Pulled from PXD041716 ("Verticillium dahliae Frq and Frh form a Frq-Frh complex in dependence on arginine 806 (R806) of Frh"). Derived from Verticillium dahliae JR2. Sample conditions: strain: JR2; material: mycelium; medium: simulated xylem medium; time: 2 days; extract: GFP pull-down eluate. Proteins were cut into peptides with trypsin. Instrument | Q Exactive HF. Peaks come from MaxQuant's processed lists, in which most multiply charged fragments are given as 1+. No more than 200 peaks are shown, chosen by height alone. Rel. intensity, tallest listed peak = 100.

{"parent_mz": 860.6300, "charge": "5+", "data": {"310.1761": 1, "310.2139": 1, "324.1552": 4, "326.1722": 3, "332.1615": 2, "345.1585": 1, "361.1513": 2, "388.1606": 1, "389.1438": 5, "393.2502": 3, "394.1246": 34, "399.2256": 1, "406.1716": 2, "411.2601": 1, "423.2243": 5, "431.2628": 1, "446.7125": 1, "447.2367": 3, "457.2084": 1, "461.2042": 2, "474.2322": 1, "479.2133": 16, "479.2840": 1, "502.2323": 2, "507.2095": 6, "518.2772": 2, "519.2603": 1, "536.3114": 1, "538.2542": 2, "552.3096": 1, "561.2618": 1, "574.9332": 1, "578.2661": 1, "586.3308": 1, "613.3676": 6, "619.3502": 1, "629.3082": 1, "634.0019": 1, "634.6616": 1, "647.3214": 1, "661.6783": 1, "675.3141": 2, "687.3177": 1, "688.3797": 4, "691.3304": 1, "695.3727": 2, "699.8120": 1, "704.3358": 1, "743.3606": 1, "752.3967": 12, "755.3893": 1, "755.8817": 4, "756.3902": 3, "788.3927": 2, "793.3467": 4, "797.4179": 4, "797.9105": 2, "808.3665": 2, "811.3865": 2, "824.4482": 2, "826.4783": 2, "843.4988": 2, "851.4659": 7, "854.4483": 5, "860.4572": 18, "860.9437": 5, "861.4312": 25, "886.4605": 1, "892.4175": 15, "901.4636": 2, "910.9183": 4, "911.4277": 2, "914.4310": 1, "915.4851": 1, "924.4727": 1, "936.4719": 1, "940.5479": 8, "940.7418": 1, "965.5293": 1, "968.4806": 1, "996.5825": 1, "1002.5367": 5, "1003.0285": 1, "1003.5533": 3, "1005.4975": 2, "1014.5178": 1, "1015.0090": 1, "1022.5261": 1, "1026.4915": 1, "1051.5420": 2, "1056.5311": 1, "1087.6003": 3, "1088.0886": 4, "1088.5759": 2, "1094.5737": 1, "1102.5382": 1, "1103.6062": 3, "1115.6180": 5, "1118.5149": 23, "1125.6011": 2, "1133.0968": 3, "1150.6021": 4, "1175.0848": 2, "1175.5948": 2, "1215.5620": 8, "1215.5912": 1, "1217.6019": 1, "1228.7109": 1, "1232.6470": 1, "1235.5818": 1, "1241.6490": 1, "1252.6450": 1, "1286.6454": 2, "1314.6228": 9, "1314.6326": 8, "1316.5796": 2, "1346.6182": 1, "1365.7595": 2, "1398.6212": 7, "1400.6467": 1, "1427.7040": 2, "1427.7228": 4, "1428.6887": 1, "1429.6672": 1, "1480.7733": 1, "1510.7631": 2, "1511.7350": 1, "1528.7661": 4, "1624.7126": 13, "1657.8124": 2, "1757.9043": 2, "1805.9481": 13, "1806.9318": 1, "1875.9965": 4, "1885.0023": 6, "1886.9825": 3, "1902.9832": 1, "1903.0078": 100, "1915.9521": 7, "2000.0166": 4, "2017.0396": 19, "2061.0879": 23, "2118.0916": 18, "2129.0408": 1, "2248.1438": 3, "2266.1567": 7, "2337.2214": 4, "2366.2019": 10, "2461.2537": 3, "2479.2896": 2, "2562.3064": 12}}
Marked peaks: y17 (1903.0078); b3 (394.1246); y18 (2017.0396); y19 (2118.0916); a4 (479.2133); b15 (1624.7126); y16 (1805.9481); y21 (2366.2019); b13 (1398.6212); y17-H2O (1885.0023); b4 (507.2095); y10 (1115.6180); y9 (1002.5367); internal VPEP (423.2243); y6 (688.3797); b17²⁺ (910.9183); y18-NH3 (2000.0166); internal PEP (324.1552); y3 (447.2367); internal DIP (326.1722); y20²⁺ (1133.0968); y20-NH3 (2248.1438); y22-H2O (2461.2537); b17²⁺ iso1 (911.4277); internal PPLDD (538.2542); y21-NH3²⁺ iso1 (1175.5948); y12 (1365.7595); internal PPLDDH (675.3141); y22 (2479.2896); y21-NH3²⁺ (1175.0848); y4 (518.2772); internal IPV (310.2139); y13 (1480.7733); y34³⁺ (1232.6470); b13²⁺ (699.8120); y2 (310.1761); y11 (1228.7109); internal PEPVL (536.3114); internal PVLT (411.2601)
Putative IDs:
1. YDDIPVEASGHDVPEPVLTFTNPPLDDHLISNIGLAHYK (99%)
Chemical formula: C195H292N48O62
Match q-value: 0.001
Stretches of unproven order: Y1-D3, V6-V13, P14-E15, P16-V17, P24-D26, S31-I33, G34-L35, Y38-K39